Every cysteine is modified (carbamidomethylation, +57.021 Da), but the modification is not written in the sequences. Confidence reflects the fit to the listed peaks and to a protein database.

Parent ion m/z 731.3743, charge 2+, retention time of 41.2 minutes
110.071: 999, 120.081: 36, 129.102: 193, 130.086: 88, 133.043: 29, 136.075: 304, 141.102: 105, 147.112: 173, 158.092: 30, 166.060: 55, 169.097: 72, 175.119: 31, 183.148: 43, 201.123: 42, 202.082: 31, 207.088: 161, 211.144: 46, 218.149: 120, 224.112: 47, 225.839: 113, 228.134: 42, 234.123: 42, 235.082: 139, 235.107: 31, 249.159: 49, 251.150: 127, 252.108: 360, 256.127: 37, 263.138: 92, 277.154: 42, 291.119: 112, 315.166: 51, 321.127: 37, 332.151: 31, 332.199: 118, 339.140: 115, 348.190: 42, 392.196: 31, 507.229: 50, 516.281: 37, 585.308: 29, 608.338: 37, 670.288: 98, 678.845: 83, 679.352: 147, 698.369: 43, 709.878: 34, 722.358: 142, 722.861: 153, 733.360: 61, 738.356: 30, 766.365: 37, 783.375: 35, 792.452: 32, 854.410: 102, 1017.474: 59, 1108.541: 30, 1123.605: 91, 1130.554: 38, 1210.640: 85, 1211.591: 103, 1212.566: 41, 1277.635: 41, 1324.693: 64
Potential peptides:
1. HNSPAYLAYINAK, firm
Intensity explained: 68%
Backbone bonds with an ion: 11 of 12
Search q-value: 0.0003
Protein match: SWI/SNF-related matrix-associated actin-dependent regulator of chromatin subfamily E member 1 (SMARCE1, Q969G3)
Residues: 134-146
Precursor neutral mass: 1460.734 Da
Specificity: one end was not made by the enzyme
Residues whose order the peaks leave open: P4-A5
Fragment ions:
110.071 imm H
129.102 y1-H2O
130.086 y1-NH3
136.075 imm Y
141.102 int(PA-CO)
147.112 y1
169.097 int(PA)
201.123 y2-NH3
202.082 int(NS)
218.149 y2
224.112 a2
228.134 int(IN)
235.082 b2-NH3
235.107 int(AY)
249.159 int(YL-CO)
252.108 b2
256.127 int(SPA)
277.154 int(YL)
315.166 y3-NH3
321.127 b3-H2O
339.140 b3
348.190 int(AYL)
392.196 b7²⁺
507.229 b5
516.281 int(PAYLA)
608.338 y5
670.288 b6
722.861 parent-NH3²⁺
783.375 b7
792.452 y7
854.410 b8
1017.474 b9
1123.605 y10
1130.554 b10
1210.640 y11
1324.693 y12

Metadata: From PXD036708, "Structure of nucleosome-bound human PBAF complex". The origin of the sample is Homo sapiens. Recorded for this sample: strain: Expi293F; material: purified recombinant PBAF complex bound to acetylated nucleosome; treatment: DSS cross-linking with ADP-BeF3. The digest was prepared with trypsin. Measured on Q Exactive (HCD).